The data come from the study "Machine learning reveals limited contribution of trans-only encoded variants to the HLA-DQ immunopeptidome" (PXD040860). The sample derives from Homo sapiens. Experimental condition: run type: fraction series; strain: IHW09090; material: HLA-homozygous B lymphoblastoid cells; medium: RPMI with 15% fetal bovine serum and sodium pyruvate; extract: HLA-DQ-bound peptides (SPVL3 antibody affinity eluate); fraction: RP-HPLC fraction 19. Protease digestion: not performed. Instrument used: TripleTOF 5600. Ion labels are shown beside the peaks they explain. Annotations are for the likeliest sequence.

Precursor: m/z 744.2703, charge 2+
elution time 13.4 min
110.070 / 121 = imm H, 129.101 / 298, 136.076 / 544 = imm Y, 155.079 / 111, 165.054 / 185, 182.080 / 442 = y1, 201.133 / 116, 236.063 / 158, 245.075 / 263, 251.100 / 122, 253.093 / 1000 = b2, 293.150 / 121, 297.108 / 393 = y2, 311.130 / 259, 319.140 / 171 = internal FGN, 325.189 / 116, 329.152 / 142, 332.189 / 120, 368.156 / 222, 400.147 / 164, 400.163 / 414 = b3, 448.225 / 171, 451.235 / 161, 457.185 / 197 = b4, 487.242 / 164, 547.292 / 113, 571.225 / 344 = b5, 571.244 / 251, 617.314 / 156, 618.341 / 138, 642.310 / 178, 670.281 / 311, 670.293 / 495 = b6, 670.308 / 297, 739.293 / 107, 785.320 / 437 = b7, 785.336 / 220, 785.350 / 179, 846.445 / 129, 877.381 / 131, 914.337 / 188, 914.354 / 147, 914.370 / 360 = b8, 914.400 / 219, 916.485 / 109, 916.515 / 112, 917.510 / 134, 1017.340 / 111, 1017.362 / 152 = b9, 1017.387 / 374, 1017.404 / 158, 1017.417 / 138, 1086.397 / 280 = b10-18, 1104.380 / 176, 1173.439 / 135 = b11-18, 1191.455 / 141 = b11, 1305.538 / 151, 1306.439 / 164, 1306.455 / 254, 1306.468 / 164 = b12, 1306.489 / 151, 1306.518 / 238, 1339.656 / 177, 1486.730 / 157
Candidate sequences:
#1 DHFGNVDECSSDY - 99%
Modified residues: none | Formula: C61H82N16O26S | Calculated monoisotopic mass: 1486.5307 Da | Precursor mass error: -3.1 ppm | Intensity explained: 41% | Bonds covered: 10 of 12 | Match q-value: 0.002 | From protein: Lysosome-associated membrane glycoprotein 3 (LAMP3, Q9UQV4) | Organism: Homo sapiens | Precursor neutral mass: 1486.526 Da | Order not shown by the fragments: D1-H2